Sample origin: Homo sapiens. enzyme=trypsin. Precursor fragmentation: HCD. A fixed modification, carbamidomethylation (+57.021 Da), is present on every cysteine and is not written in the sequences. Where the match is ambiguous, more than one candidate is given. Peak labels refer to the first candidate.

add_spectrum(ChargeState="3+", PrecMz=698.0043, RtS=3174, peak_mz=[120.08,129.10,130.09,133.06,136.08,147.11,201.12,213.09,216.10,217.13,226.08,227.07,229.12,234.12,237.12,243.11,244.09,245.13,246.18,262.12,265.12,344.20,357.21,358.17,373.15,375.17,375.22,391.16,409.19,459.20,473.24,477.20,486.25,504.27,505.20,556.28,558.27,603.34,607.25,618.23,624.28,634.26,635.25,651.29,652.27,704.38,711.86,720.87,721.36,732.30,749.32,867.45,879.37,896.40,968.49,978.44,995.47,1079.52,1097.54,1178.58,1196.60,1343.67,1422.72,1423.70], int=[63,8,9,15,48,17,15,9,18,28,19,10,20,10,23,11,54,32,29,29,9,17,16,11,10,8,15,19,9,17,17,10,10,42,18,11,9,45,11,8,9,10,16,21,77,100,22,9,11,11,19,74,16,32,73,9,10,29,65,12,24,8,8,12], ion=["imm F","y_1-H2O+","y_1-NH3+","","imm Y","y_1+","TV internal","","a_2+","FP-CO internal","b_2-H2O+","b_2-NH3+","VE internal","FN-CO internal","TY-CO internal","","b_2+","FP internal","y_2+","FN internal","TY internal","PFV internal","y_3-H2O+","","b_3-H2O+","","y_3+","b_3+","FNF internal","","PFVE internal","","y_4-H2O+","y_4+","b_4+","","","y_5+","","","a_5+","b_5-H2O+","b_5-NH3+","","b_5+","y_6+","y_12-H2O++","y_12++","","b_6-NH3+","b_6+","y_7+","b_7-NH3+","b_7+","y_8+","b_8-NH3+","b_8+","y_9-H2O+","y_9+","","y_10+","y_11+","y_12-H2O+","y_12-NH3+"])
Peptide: N[+0.9840]QFNFPFVETYTVEEVK (0.55) or NQ[+0.9840]FNFPFVETYTVEEVK (0.45)
Localization is not certain.
Protein: Ceramide kinase-like protein (CERKL, Q49MI3) | Position in protein: 480-496 | Protein's organism: Homo sapiens | Precursor neutral mass: 2090.991 Da